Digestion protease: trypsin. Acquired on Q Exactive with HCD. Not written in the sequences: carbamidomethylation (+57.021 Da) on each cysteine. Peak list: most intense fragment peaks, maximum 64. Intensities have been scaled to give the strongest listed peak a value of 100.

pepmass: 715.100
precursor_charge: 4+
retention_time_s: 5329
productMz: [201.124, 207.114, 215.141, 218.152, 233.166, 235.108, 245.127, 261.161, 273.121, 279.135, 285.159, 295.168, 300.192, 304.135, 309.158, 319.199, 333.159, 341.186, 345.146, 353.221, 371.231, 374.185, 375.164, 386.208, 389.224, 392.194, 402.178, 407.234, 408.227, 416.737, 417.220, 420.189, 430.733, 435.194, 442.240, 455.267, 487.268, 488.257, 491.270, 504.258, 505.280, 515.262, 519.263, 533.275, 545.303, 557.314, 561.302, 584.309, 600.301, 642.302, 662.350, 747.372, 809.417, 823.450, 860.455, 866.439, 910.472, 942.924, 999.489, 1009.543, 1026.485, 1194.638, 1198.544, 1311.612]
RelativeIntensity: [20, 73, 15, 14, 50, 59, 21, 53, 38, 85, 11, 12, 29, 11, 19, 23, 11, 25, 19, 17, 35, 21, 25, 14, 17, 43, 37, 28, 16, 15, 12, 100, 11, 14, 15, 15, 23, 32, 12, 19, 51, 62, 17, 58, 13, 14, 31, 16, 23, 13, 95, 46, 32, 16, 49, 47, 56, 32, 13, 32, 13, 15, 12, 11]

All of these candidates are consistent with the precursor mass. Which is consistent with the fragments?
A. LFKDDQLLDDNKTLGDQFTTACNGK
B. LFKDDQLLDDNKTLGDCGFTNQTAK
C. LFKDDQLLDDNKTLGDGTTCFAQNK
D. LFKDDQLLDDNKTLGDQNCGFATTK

B
Number of matched b and y ions: 9 for A, 15 for B, 9 for C and 9 for D.

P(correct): 99%
Fragment ions: y2-NH3 at 201.124, y2 at 218.152, a2 at 233.166, b2 at 261.161, y3 at 319.199, b6²⁺ at 374.185, int GFTN at 420.189, b7²⁺ at 430.733, b8²⁺ at 487.268, y5 at 561.302, y6 at 662.350, b6 at 747.372, y7 at 809.417, b7 at 860.455, y8 at 866.439, y17²⁺ at 942.924, y9 at 1026.485, y12 at 1311.612